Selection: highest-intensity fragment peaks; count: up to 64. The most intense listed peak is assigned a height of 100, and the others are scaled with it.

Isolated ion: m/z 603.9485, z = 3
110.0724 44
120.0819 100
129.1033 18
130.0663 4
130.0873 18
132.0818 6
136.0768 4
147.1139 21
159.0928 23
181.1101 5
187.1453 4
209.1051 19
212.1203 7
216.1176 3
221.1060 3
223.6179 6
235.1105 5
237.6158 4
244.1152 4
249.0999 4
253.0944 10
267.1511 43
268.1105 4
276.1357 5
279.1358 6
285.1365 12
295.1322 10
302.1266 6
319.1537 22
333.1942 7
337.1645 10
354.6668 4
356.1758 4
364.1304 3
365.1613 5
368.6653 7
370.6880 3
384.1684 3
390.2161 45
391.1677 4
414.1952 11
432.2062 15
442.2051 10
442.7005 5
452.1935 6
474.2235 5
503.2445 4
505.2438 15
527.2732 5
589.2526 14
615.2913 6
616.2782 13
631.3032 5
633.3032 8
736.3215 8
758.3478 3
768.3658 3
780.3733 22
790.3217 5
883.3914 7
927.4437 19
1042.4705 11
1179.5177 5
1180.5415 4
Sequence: FFHAQHN[Deamidated]FFQDGWK
Conf.: very high
Calculated mass: 1808.8059 Da
Intensity explained: 74%
Protein's organism: Homo sapiens
Observed mass: 1808.824 Da
Order not fixed by the main ion series: none
Peaks accounted for:
110.0724 44 immonium H
120.0819 100 immonium F
129.1033 18 y1-H2O
130.0663 4 unassigned
130.0873 18 y1-NH3
132.0818 6 unassigned
136.0768 4 unassigned
147.1139 21 y1
159.0928 23 immonium W
181.1101 5 int. HA-CO
187.1453 4 unassigned
209.1051 19 int. HA
212.1203 7 unassigned
216.1176 3 unassigned
221.1060 3 unassigned
223.6179 6 unassigned
235.1105 5 unassigned
237.6158 4 unassigned
244.1152 4 unassigned
249.0999 4 unassigned
253.0944 10 int. HN[Deamidated]
267.1511 43 a2
268.1105 4 unassigned
276.1357 5 int. FQ
279.1358 6 unassigned
285.1365 12 int. FH
295.1322 10 unassigned
302.1266 6 unassigned
319.1537 22 unassigned
333.1942 7 y2
337.1645 10 int. HAQ
354.6668 4 unassigned
356.1758 4 int. FHA
364.1304 3 unassigned
365.1613 5 unassigned
368.6653 7 unassigned
370.6880 3 unassigned
384.1684 3 unassigned
390.2161 45 y3
391.1677 4 unassigned
414.1952 11 b3-H2O
432.2062 15 b3
442.2051 10 unassigned
442.7005 5 unassigned
452.1935 6 int. AQHN[Deamidated]
474.2235 5 int. HAQH
503.2445 4 b4
505.2438 15 y4
527.2732 5 unassigned
589.2526 14 unassigned
615.2913 6 y5-H2O
616.2782 13 y5-NH3
631.3032 5 b5
633.3032 8 y5
736.3215 8 unassigned
758.3478 3 y12++
768.3658 3 b6
780.3733 22 y6
790.3217 5 unassigned
883.3914 7 b7
927.4437 19 y7
1042.4705 11 y8
1179.5177 5 unassigned
1180.5415 4 unassigned

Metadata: Material from Homo sapiens was analysed. Protease used: trypsin. Acquired with HCD fragmentation.